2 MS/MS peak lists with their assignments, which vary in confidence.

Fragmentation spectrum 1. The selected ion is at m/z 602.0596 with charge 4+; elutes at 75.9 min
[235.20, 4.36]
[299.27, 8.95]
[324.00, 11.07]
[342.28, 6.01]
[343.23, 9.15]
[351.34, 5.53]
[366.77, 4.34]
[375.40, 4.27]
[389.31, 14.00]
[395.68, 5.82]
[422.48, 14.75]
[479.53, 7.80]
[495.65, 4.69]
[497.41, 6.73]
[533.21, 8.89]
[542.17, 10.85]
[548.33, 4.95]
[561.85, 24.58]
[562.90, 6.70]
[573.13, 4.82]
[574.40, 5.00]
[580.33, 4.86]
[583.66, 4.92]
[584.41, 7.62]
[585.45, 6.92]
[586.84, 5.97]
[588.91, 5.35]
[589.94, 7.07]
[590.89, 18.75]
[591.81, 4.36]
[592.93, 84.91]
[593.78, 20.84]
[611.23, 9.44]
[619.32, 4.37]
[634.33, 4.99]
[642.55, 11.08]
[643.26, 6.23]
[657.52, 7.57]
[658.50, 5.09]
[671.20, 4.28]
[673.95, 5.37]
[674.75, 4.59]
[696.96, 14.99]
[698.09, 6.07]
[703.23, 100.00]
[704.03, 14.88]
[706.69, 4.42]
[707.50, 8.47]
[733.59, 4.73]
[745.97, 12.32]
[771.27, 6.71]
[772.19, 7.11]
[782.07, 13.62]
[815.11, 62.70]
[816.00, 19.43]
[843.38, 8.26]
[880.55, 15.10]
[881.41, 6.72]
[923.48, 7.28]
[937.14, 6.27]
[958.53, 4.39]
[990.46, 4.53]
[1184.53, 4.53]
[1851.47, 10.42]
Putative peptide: (cam)-LKPHLMSEEVPEDWDAKPVK
Assignment confidence: fair
Alternatives: LKPH(cam)LMSEEVPEDWDAKPVK [speculative]; LK(cam)PHLMSEEVPEDWDAKPVK [speculative]
What each peak is, taking the likeliest candidate: 703.23 [y18+++]; 592.93 [y10++]; 815.11 [y14++]; 561.85 [b9++]; 880.55 [y15++]; 422.48 [y7++ or y11-H2O+++]; 389.31 [b6++]; 782.07 [b13++]; 745.97 [y19+++]; 642.55 [y11++]; 324.00 [b5++]; 542.17 [y5]; 611.23 [b10++]; 343.23 [y3]; 299.27 [b2]; 533.21 [b4]; 843.38 [y7]; 657.52 [y6]; 923.48 [b15-H2O++]; 497.41 [b8++]; 771.27 [y13++]; 937.14 [y16++]; 395.68 [y10+++]; 1184.53 [y10]; 706.69 [y12++]; 958.53 [y8]

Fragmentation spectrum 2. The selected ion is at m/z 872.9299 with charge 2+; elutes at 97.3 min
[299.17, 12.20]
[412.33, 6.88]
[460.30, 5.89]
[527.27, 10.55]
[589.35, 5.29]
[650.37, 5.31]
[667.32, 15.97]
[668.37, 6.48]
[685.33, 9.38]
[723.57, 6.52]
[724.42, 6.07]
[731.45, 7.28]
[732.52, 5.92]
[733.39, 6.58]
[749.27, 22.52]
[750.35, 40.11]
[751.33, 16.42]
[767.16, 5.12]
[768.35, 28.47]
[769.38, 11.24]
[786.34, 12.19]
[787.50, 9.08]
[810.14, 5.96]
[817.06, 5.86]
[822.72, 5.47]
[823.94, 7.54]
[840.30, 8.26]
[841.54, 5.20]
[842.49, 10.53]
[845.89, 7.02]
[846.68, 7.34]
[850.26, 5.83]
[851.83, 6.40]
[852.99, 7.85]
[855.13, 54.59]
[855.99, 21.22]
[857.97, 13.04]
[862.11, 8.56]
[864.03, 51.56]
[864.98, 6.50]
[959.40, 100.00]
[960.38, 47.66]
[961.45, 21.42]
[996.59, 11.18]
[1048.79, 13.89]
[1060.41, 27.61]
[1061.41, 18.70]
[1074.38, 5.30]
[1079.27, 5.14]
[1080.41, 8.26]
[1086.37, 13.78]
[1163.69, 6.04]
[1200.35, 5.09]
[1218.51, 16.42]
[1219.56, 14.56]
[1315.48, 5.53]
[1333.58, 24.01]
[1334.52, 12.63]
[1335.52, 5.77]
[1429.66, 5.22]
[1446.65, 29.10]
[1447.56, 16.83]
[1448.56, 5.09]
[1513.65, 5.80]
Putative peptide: (cam)-LQLDGTTPIC(cam)EDIGR
Assignment confidence: fair
What each peak is: 959.40 [y8]; 864.03 [precursor-H2O++]; 960.38 [y8 iso1]; 1446.65 [y13]; 768.35 [b7-H2O]; 1060.41 [y9]; 1333.58 [y12]; 749.27 [y6]; 1061.41 [y9 iso1]; 1447.56 [y13 iso1]; 1218.51 [y11]; 667.32 [b6-H2O]; 1219.56 [y11 iso1]; 1334.52 [y12 iso1]; 299.17 [b2]; 786.34 [b7]; 769.38 [b7-H2O iso1]; 996.59 [b9]; 527.27 [b4]; 685.33 [b6]; 412.33 [b3]; 460.30 [y4]; 1513.65 [b13]; 1315.48 [y12-H2O]; 589.35 [y5]; 1429.66 [y13-NH3]

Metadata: The sample under study is from Magallana gigas. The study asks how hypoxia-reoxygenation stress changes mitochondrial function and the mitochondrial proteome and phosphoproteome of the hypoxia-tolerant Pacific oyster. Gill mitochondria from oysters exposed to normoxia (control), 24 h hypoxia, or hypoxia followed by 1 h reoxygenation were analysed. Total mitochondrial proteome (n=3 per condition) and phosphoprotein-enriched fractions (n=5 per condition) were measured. Experimental condition: material: gill mitochondria; extract: phosphoprotein-enriched mitochondrial proteins. Protease used: trypsin. Fragmentation by CID. MS2 resolution: low (0.5 m/z tolerance).